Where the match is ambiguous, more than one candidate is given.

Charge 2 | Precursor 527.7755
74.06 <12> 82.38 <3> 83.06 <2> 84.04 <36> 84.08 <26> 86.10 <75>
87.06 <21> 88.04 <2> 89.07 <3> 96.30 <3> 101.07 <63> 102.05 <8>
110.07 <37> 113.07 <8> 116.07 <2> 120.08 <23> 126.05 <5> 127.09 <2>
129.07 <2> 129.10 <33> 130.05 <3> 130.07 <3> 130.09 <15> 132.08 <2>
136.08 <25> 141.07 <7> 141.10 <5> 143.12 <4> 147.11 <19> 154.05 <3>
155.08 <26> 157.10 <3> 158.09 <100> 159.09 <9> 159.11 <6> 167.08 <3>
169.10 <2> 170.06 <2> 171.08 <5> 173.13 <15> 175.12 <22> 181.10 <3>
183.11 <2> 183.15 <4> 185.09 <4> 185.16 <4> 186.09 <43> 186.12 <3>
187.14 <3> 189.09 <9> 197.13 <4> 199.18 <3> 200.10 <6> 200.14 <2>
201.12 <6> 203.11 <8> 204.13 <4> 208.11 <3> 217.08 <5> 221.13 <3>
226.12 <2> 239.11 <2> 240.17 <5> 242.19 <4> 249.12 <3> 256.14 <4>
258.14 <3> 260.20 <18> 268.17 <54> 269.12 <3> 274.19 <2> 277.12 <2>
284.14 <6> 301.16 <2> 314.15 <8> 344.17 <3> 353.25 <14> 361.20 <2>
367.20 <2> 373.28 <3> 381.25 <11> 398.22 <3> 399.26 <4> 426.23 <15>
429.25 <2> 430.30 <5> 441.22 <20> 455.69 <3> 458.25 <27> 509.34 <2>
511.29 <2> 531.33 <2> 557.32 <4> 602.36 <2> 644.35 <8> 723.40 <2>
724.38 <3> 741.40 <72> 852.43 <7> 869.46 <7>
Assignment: (+57.02)-GAQPSVPWR
Confidence: moderate, 65%
Annotation: a2 at 158.09, y6 at 741.40, imm. Q at 101.07, b2 at 186.09, imm. Q-NH3 at 84.04, y3 at 458.25, y1 at 175.12, a1 at 87.06, y3-NH3 at 441.22, y7-H2O²⁺ at 426.23, imm. W at 159.09, b3 at 314.15, y5 at 644.35, y7 at 869.46, y7-NH3 at 852.43, y4 at 557.32, y2-NH3 at 344.17, y6-NH3 at 724.38, y2 at 361.20

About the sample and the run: The sample analysed here came from Escherichia coli. Protease used: trypsin. Fragmentation was carried out by HCD, with Q Exactive as the instrument.